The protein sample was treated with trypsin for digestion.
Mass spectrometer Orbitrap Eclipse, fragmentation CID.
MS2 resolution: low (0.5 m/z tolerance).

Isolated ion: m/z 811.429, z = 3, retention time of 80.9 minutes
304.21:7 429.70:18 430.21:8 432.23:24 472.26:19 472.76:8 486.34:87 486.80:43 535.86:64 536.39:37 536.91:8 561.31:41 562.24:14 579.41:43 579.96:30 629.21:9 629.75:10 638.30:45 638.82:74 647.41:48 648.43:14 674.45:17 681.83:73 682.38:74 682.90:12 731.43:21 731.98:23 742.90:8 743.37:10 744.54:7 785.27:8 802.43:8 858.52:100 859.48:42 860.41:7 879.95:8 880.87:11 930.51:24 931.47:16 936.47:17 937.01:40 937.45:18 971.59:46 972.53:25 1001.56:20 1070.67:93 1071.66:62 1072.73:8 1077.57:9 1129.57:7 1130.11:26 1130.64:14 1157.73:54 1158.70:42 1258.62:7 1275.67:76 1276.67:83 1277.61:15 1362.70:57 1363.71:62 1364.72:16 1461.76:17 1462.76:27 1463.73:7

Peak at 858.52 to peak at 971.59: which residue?
That is a gap of 113.07, so it matches leucine or isoleucine (L/I) (residue mass 113.08).

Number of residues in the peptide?
Residue count: 18.

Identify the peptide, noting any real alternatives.
(tmtpro)-LNDPNIVSPTFQQLEQER
Posterior probability: 99%

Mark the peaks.
y2+ +ER = 304.21, y3+ +Q = 432.23, y4+ +E = 561.31, y5+ +L = 674.45, y6+ +Q = 802.43, y7+ +Q = 930.51, y8+ +F = 1077.57, y10+ +PT = 1275.67, y10++ = 638.30, y11+ +S = 1362.70, y11++ = 681.83, y12+ +V = 1461.76, y12++ = 731.43, b3+ +(tmtpro)-LND = 647.41, b5+ +PN = 858.52, b6+ +I = 971.59, b7+ +V = 1070.67, b8+ +S = 1157.73, b13++ = 879.95, b14++ +L = 937.01, b17++ +EQE = 1129.57, y10-NH3+ = 1258.62, b11-H2O++ = 742.90, y4+ M+1 = 562.24, b3+ M+1 = 648.43, b5+ M+1 = 859.48, y7+ M+1 = 931.47, b6+ M+1 = 972.53, b7+ M+1 = 1071.66, b8+ M+1 = 1158.70, y11+ M+1 = 1363.71

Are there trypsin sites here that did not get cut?
Zero missed sites.